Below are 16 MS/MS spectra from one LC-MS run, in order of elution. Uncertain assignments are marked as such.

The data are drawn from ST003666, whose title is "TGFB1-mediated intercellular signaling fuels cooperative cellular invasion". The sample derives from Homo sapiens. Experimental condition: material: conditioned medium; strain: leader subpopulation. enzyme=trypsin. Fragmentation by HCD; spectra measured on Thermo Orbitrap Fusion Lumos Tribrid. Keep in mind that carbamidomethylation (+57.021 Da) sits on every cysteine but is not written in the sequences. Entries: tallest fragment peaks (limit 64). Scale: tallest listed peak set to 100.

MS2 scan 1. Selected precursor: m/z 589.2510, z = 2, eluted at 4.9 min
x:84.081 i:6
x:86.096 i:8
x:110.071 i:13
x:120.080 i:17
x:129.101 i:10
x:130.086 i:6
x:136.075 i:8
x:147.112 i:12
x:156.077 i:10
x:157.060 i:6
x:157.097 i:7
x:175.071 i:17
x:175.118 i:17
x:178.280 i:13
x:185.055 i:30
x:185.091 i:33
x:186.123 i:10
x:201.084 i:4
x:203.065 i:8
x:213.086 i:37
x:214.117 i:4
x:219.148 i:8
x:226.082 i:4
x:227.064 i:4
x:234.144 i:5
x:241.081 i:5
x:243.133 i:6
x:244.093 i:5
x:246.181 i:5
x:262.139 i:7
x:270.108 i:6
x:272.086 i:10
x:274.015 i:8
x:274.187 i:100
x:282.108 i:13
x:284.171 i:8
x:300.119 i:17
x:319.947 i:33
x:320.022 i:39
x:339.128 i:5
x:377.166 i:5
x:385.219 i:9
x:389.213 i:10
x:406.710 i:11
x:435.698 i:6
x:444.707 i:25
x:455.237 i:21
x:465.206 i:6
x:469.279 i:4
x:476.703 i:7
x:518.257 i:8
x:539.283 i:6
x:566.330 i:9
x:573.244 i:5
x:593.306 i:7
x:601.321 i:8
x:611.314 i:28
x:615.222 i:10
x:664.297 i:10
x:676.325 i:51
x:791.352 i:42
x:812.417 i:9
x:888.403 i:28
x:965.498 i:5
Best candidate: DSSPDSAEDVR (0.99)
Fragment annotation:
175.071	a2
175.118	y1
185.055	b2-H2O
203.065	b2
272.086	b3-H2O
274.187	y2
282.108	int SPD-H2O
300.119	int SPD
389.213	y3
435.698	y8-H2O^2
444.707	y8^2
518.257	y4
615.222	int PDSAED
676.325	y6
791.352	y7
888.403	y8

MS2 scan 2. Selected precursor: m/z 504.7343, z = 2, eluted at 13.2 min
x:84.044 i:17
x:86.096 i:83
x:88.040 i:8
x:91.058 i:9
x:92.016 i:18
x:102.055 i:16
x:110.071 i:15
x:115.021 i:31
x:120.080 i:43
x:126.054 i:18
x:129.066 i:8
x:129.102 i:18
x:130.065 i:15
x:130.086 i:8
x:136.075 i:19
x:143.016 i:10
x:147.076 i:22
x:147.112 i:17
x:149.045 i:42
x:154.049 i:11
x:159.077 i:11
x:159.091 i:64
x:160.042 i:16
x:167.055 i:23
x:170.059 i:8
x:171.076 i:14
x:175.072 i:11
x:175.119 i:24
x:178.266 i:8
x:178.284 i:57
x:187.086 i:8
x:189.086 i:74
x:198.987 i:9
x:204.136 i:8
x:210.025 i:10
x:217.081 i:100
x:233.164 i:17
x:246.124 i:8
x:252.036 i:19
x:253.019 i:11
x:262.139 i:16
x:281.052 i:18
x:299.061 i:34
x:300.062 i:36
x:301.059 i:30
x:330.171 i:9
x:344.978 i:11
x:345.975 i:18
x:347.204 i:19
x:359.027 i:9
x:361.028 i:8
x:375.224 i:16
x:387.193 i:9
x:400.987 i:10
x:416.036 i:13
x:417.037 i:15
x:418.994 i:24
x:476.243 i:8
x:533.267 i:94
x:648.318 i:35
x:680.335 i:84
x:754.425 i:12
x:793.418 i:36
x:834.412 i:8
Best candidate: SSWSADLDK (0.75)
Fragment annotation:
86.096	L/I immonium
88.040	D immonium
129.102	y1-H2O
130.086	y1-NH3
147.076	a2
147.112	y1
159.091	W immonium
175.072	b2
262.139	y2
375.224	y3
648.318	y6

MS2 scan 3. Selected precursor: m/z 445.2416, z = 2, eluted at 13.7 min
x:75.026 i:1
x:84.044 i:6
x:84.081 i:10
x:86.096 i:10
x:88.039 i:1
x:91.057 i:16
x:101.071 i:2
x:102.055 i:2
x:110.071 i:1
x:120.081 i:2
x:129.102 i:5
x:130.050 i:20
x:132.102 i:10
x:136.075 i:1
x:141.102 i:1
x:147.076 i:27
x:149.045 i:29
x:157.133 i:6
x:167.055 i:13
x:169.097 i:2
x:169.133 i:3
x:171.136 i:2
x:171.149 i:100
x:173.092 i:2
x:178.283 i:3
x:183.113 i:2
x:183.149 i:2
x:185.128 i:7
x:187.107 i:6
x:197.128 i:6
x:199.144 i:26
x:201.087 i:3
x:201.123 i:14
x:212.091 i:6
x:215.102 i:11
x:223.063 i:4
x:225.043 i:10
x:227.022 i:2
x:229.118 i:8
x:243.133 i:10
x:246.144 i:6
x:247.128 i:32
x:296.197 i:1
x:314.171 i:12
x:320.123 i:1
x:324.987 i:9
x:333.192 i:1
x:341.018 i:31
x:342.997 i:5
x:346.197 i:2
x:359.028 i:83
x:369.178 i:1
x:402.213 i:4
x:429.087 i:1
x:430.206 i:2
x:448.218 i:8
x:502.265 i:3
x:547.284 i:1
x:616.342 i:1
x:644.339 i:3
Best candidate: KFGDPVVQ (0.60)
Fragment annotation:
84.044	Q-NH3 immonium
84.081	K-NH3 immonium
88.039	D immonium
101.071	Q immonium
120.081	F immonium
130.050	y1-NH3
147.076	y1
229.118	y2-NH3
246.144	y2
333.192	b3
430.206	b4-H2O
448.218	b4
616.342	a6
644.339	b6

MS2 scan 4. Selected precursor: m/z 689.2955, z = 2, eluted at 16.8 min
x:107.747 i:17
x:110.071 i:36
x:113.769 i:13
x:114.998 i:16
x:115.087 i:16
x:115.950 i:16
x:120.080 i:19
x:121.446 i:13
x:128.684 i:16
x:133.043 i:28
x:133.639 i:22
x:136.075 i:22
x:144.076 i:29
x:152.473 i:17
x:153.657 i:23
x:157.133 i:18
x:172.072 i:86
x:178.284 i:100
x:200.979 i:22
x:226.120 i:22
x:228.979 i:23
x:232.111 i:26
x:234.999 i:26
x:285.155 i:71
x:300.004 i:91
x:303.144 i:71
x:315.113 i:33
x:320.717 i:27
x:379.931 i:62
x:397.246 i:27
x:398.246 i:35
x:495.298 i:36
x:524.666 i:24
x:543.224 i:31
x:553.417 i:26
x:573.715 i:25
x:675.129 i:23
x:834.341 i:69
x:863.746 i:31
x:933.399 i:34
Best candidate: NGICVSSDQNHF (0.85)
Fragment annotation:
110.071	H immonium
120.080	F immonium
133.043	C(cam) immonium
144.076	a2
172.072	b2
285.155	b3
303.144	y2
834.341	y7
933.399	y8

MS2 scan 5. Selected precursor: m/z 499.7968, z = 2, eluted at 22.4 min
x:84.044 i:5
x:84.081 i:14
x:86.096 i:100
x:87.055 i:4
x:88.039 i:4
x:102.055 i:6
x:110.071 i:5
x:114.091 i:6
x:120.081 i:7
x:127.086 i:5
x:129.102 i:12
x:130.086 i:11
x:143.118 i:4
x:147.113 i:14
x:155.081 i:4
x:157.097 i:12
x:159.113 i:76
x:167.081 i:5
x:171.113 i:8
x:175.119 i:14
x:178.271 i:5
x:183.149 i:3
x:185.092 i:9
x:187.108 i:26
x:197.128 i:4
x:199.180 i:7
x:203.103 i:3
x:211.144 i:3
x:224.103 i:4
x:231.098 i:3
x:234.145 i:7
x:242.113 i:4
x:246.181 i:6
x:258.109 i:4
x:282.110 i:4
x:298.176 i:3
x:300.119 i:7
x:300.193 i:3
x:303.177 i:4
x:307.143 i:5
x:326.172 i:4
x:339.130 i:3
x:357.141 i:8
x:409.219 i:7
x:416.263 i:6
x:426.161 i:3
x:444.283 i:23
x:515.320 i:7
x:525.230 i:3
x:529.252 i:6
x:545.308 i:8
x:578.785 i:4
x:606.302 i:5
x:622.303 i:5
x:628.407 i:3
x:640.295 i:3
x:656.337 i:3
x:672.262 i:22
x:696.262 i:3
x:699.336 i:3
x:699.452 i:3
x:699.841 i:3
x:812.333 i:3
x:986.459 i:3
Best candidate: LGEALAPLSK (0.99)
Fragment annotation:
84.044	E-H2O immonium
84.081	K-NH3 immonium
86.096	L/I immonium
102.055	E immonium
129.102	y1-H2O
130.086	y1-NH3
143.118	a2
147.113	y1
171.113	b2
234.145	y2
258.109	int GEA
298.176	int PLS
444.283	y4
515.320	y5
628.407	y6
699.452	y7

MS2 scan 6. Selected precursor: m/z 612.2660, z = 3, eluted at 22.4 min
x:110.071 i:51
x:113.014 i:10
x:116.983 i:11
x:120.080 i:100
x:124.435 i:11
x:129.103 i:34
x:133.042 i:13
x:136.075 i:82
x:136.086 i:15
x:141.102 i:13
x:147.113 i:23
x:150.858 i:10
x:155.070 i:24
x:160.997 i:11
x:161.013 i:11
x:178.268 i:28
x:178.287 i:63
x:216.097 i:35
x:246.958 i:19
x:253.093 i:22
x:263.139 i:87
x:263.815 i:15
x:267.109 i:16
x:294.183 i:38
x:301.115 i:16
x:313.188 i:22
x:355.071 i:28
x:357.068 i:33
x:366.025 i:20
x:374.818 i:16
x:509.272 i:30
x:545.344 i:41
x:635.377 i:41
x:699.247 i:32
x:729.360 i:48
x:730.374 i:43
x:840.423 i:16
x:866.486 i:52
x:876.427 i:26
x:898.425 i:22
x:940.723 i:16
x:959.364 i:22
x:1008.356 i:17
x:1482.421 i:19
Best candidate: ACSNHEPYFGYSGAFK (0.90)
Fragment annotation:
110.071	H immonium
120.080	F immonium
129.103	y1-H2O
133.042	C(cam) immonium
136.075	Y immonium
147.113	y1
216.097	int SGA
294.183	y2
509.272	y5
699.247	b6
729.360	y7
876.427	y8
959.364	b8

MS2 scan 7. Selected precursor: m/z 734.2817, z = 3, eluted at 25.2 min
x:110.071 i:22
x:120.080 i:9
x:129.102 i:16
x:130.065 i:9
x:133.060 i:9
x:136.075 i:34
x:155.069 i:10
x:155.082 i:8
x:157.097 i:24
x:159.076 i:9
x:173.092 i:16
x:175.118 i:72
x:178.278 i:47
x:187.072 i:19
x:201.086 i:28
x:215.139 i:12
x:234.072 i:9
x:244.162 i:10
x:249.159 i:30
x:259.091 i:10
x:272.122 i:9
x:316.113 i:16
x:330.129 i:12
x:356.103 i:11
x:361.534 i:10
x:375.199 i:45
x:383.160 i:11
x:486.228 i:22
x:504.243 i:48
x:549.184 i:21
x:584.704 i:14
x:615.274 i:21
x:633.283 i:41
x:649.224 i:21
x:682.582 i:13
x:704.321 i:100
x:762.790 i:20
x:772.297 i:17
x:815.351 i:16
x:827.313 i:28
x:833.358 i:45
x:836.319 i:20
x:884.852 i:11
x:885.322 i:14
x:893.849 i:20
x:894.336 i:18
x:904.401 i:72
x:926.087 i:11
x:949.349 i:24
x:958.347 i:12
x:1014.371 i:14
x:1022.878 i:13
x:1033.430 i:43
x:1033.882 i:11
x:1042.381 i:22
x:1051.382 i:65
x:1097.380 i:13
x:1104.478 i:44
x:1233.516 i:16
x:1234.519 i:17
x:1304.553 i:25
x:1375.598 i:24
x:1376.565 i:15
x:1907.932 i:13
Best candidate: VGEEDEEAAEAEAEAEEAER, carrying a calcium ion in place of two protons (+37.947 Da) at an undetermined site (0.90)
Fragment annotation:
129.102	a2
157.097	b2
159.076	int GE-CO
173.092	int AE-CO
175.118	y1
187.072	int GE
201.086	int AE
259.091	int EE
272.122	int AAE
316.113	int GEE
330.129	int EAE
375.199	y3
486.228	y4-H2O
504.243	y4
615.274	y5-H2O
633.283	y5
704.321	y6
762.790	y14-H2O^2
815.351	y7-H2O
827.313	y15-H2O^2
833.358	y7
836.319	y15^2
885.322	y16-NH3^2
904.401	y8
949.349	y17-H2O^2
958.347	y17^2
1014.371	y18-NH3^2
1022.878	y18^2
1033.430	y9
1042.381	y19-H2O^2
1051.382	y19^2
1104.478	y10
1233.516	y11
1234.519	y11 M+1
1304.553	y12
1375.598	y13

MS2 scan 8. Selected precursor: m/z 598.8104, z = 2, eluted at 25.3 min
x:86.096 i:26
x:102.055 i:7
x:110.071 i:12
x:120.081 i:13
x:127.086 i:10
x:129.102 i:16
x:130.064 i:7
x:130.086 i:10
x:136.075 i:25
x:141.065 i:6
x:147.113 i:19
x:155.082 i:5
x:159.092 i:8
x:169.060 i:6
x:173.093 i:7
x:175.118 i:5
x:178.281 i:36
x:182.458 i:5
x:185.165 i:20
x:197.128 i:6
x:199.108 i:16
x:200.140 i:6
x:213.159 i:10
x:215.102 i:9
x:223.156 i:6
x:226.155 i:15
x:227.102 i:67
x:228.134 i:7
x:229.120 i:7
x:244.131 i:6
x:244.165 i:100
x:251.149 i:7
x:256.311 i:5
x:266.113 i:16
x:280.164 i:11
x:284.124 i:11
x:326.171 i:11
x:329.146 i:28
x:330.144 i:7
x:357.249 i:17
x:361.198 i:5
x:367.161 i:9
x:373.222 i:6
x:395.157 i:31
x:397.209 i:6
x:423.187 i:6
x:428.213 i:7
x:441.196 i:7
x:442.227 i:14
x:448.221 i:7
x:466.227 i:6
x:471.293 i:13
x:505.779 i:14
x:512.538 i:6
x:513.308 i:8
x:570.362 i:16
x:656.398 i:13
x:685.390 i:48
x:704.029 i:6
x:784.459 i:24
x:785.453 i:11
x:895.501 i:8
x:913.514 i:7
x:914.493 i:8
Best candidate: EGPEVDVNLPK (0.99)
Fragment annotation:
86.096	L/I immonium
102.055	a1
127.086	int GP-CO
129.102	y1-H2O
130.086	y1-NH3
147.113	y1
155.082	int GP
169.060	b2-H2O
199.108	int PE-CO
200.140	int NL-CO
215.102	int VD
226.155	y2-H2O
227.102	int PE
228.134	int NL
229.120	int EV
244.165	y2
266.113	b3-H2O
284.124	b3
326.171	int PEV
329.146	int DVN
357.249	y3
395.157	b4-H2O
428.213	int VDVN
441.196	int PEVD
442.227	int DVNL
471.293	y4
505.779	y9^2
570.362	y5
685.390	y6
784.459	y7

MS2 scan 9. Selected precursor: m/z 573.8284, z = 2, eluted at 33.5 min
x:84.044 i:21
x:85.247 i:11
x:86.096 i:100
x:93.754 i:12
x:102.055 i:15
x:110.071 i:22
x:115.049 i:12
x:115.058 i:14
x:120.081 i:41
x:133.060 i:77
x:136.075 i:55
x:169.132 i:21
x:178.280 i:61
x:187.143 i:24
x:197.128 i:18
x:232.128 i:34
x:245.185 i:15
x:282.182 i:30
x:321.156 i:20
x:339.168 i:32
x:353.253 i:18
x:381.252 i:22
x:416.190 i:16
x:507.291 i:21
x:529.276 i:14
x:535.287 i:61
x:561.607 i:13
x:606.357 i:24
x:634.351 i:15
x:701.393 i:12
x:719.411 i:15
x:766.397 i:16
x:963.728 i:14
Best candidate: APLVPPGSPVVN (0.85)
Fragment annotation:
86.096	L/I immonium
115.049	y1-H2O
133.060	y1
232.128	y2
282.182	b3
339.168	int PPGS
353.253	a4
381.252	b4
535.287	int PPGSPV
701.393	b8-H2O
719.411	b8
766.397	y8

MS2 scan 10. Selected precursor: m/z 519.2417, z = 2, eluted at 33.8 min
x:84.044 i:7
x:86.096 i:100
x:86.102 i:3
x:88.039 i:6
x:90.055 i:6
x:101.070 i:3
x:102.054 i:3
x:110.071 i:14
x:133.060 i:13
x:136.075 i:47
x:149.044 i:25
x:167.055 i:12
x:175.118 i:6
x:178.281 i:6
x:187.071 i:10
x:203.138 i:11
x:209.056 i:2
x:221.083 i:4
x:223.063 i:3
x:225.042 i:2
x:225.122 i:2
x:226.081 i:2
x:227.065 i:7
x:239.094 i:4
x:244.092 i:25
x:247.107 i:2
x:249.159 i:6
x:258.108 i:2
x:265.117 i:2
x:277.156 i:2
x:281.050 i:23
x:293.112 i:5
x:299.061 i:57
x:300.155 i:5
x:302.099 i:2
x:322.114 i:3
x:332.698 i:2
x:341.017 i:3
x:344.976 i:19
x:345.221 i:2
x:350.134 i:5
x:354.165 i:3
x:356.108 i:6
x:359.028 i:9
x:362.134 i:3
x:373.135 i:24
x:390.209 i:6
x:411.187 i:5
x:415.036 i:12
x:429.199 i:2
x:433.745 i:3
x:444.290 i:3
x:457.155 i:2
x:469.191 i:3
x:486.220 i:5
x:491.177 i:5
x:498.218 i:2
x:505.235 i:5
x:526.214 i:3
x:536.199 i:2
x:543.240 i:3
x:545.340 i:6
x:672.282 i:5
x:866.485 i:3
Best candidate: DQELGEYLA (0.99)
Fragment annotation:
84.044	E-H2O immonium
86.096	L/I immonium
88.039	a1
90.055	y1
101.070	Q immonium
102.054	E immonium
136.075	Y immonium
187.071	int GE
203.138	y2
226.081	b2-H2O
227.065	b2-NH3
244.092	b2
249.159	int YL-CO
258.108	int QE
265.117	int EY-CO
277.156	int YL
293.112	int EY
300.155	int ELG
350.134	int GEY
356.108	b3-NH3
373.135	b3
429.199	int ELGE
469.191	b4-NH3
486.220	b4
526.214	b5-NH3
543.240	b5
672.282	b6

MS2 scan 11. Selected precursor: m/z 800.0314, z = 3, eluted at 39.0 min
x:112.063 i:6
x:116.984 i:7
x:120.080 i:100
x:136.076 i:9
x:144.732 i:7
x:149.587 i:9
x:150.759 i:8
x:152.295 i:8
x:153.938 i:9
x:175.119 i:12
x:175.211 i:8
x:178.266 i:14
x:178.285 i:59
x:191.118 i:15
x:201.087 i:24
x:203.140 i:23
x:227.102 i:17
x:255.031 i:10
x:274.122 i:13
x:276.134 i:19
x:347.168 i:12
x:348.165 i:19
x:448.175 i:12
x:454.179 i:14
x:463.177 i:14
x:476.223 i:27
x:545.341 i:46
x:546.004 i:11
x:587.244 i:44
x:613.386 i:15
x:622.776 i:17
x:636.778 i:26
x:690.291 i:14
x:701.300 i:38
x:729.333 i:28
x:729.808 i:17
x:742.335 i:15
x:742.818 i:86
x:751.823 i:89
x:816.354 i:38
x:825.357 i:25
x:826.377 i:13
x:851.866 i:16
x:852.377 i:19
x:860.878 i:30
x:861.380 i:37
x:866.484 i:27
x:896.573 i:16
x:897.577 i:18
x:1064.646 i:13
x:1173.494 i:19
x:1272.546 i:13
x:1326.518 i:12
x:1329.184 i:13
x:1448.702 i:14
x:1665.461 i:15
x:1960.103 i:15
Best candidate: PEEVHHGEEEVETFAFQAEIA (0.90)
Fragment annotation:
120.080	F immonium
201.087	int AE
203.140	y2
227.102	b2
276.134	int FQ
587.244	b10^2
636.778	b11^2
701.300	b12^2
729.333	b6
742.818	b13-H2O^2
751.823	b13^2
816.354	b14-H2O^2
825.357	b14^2
851.866	b15-H2O^2
860.878	b15^2
861.380	b15^2 M+1
1173.494	b10
1272.546	b11

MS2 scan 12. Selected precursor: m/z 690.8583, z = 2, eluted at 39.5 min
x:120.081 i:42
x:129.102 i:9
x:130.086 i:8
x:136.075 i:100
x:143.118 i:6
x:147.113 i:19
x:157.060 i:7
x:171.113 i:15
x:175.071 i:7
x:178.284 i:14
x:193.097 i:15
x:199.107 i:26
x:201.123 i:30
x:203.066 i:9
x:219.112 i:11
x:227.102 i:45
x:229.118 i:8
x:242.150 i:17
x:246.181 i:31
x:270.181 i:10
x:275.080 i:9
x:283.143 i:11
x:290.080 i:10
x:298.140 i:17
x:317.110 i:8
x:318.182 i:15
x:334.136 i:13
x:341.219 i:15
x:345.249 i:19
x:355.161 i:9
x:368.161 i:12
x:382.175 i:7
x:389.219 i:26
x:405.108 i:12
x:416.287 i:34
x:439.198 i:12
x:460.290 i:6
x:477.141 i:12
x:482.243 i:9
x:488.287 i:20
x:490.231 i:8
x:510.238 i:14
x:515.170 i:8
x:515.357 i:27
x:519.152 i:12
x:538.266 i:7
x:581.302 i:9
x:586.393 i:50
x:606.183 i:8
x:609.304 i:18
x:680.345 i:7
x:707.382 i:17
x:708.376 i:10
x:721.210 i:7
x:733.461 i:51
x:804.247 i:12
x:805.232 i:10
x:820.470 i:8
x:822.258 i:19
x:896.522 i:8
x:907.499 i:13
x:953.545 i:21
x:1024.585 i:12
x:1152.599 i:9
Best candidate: DLGSTSITNLGFR (0.80)
Fragment annotation:
120.081	F immonium
201.123	a2
229.118	b2
355.161	b4-H2O
707.382	y6
820.470	y7
907.499	y8
1152.599	y11

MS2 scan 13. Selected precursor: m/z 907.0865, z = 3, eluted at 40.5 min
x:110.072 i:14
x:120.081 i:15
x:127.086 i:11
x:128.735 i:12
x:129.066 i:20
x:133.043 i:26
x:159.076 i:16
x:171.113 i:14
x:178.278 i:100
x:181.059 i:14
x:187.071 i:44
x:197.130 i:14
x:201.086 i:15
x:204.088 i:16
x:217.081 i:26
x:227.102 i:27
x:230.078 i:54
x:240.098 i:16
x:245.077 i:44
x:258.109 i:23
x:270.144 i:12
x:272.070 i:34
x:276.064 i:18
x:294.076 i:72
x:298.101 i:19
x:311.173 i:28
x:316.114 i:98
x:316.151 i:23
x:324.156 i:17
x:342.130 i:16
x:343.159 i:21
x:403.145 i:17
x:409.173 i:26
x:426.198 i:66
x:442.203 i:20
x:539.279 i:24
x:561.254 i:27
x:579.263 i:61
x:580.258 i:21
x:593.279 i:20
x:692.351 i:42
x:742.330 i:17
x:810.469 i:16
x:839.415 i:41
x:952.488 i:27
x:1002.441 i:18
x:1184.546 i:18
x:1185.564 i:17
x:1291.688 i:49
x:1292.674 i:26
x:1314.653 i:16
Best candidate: IGEEQSAEDAEDGPPELLFIHGGHTA (0.90)
Fragment annotation:
110.072	H immonium
120.081	F immonium
171.113	b2
298.101	int GEE-H2O
316.114	int GEE
324.156	int PPE
403.145	int SAED
442.203	y5
561.254	y6-H2O
579.263	y6
692.351	y7
839.415	y8
952.488	y9
1291.688	y12

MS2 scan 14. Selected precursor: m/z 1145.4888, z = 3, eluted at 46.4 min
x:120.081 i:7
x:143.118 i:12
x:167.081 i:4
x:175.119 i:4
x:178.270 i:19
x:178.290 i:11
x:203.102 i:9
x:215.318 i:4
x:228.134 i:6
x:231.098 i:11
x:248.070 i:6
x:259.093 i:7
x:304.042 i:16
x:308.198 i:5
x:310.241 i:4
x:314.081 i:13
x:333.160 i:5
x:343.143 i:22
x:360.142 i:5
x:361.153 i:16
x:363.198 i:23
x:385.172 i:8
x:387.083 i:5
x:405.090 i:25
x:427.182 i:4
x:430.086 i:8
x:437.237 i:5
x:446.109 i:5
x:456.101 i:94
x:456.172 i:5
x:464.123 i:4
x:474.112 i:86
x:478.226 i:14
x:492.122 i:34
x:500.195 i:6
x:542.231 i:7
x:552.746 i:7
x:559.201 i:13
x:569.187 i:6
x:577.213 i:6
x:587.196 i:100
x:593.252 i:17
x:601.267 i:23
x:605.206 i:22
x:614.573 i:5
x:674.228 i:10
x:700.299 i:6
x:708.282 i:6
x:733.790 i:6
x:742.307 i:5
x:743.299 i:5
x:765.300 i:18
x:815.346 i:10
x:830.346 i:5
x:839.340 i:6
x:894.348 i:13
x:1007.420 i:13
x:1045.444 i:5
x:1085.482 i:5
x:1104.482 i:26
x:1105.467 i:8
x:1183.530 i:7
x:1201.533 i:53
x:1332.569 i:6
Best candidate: GLGIDEDDPTADDTSAAVTEEMPPLEGDDDTSR (0.90)
Fragment annotation:
143.118	a2
175.119	y1
228.134	b3
308.198	int PPL
360.142	int TEE
363.198	y3
385.172	int DPTA
437.237	int PPLE
478.226	y4
500.195	int PTADD
552.746	y10^2
593.252	y5
601.267	y11^2
708.282	y6
765.300	y7
815.346	b8
894.348	y8
1007.420	y9
1104.482	y10
1183.530	y11-H2O
1201.533	y11
1332.569	y12

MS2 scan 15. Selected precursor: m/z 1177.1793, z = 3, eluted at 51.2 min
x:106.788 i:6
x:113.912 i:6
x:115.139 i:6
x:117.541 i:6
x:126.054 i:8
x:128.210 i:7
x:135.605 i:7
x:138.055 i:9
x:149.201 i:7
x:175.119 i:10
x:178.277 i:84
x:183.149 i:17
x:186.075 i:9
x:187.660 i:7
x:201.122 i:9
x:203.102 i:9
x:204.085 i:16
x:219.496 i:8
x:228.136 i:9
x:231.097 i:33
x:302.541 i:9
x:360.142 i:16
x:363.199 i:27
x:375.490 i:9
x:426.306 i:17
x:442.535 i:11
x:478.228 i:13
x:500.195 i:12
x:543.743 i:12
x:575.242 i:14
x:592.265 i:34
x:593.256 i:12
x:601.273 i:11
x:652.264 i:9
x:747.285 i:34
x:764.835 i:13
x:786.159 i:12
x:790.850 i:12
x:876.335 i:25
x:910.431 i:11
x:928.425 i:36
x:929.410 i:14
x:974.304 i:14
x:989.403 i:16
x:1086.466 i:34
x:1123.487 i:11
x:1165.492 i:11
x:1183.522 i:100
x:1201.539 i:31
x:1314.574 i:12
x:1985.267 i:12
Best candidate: no peptide assigned

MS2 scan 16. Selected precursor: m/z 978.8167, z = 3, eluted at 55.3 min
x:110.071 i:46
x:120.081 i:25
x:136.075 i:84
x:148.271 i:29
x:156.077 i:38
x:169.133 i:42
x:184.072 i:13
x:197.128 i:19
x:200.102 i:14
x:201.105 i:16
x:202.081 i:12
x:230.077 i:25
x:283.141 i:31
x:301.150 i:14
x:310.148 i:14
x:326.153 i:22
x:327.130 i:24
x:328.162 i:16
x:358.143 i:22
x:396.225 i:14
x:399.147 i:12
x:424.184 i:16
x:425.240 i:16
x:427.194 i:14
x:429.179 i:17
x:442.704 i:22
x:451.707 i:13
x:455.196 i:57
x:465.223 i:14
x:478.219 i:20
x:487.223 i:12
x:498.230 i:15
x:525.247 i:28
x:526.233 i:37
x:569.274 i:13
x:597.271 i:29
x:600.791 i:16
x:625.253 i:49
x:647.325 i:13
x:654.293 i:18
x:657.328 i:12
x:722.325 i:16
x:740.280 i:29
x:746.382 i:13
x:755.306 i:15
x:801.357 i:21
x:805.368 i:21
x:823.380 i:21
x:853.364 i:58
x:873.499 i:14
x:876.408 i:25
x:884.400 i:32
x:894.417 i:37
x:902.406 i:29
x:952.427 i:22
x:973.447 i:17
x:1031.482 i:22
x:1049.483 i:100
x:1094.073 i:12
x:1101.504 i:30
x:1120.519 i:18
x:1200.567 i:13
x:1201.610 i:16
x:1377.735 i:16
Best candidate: GGTALAQCFSQLGEHPPDLDLPENLVR (0.40); VPDGM(+15.99)VGFIIGRGGEQISRIQQESGCK (0.10)
Different peptides fit this precursor.
Fragment annotation for the first candidate:
110.071	H immonium
120.081	F immonium
876.408	b17^2
1377.735	y12